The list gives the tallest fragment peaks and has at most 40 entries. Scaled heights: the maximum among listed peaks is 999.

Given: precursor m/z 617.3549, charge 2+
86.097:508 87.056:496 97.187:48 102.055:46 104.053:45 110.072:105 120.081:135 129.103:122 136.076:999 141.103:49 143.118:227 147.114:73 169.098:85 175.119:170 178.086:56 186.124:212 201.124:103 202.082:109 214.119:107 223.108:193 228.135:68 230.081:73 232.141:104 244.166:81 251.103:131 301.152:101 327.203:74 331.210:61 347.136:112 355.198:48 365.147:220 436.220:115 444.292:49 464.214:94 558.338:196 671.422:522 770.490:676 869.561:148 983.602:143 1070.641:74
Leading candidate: no reliable match

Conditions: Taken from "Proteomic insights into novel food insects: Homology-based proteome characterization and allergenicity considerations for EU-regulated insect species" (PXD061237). Six edible insect species were profiled by nanoflow LC-MS/MS to build homology-based protein databases and detect allergens. The design compares species rather than treatments. Dried whole insects milled to powder; heterogeneous phase digestion with trypsin after TCEP reduction and IAA alkylation; nano-HPLC C18 (short 12 min or long 92 min gradient), Q Exactive DDA top 10. Recorded for this sample: material: dried whole insect powder. The digesting enzyme was trypsin. What were the spectra measured on? Q Exactive HF.